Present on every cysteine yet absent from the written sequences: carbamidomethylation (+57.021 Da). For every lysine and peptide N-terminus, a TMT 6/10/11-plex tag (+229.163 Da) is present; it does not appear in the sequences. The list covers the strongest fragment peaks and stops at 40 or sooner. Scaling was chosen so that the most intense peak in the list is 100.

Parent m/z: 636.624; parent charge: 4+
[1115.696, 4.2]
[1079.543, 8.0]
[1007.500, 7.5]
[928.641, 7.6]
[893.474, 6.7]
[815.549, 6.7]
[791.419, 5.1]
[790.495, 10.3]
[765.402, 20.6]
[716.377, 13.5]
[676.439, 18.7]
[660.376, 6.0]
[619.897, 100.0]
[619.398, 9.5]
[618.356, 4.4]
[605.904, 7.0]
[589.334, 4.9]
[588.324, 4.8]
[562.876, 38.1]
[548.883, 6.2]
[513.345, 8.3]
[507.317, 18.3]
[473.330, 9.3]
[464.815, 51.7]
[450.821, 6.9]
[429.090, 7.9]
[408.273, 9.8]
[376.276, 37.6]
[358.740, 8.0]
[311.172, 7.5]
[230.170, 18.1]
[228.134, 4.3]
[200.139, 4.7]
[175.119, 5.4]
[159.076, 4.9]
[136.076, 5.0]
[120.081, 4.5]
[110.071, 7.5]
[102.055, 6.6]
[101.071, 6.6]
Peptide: KEVIPVNILDAQEEMK
Estimated confidence: almost certain
Mods: only the fixed ones
Monoisotopic mass: 2542.4649 Da
Order taken from the database: K1-E2, L9-D10, A11-Q12
Marked peaks: 101.071 [Q immonium] | 102.055 [E immonium] | 200.139 [int NI-CO] | 228.134 [int NI] | 230.170 [intact tag] | 311.172 [int PVN] | 358.740 [b2^2] | 376.276 [y1] | 408.273 [b3^2] | 464.815 [b4^2] | 507.317 [y2] | 513.345 [b5^2] | 562.876 [b6^2] | 619.897 [b7^2] | 676.439 [b8^2] | 765.402 [y4] | 790.495 [b10^2]

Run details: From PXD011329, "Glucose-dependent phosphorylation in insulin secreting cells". Species of origin: Rattus norvegicus. RIPA lysis, TCEP reduction, iodoacetamide alkylation, methanol/chloroform precipitation, trypsin/LysC digestion, TMT10plex labelling and pooling, TiO2 phosphopeptide enrichment; nano RP-LC MS/MS on an LTQ Orbitrap Elite with C18 PepMap columns. Sample details: strain: INS-1E; material: cell lysate; medium: Krebs-Ringer bicarbonate HEPES buffer; multiplexed conditions: high glucose 16.7 mM and low glucose 2.5 mM at 5, 30 and 60 min. Digest: trypsin. Instrument for these spectra: LTQ Orbitrap Elite.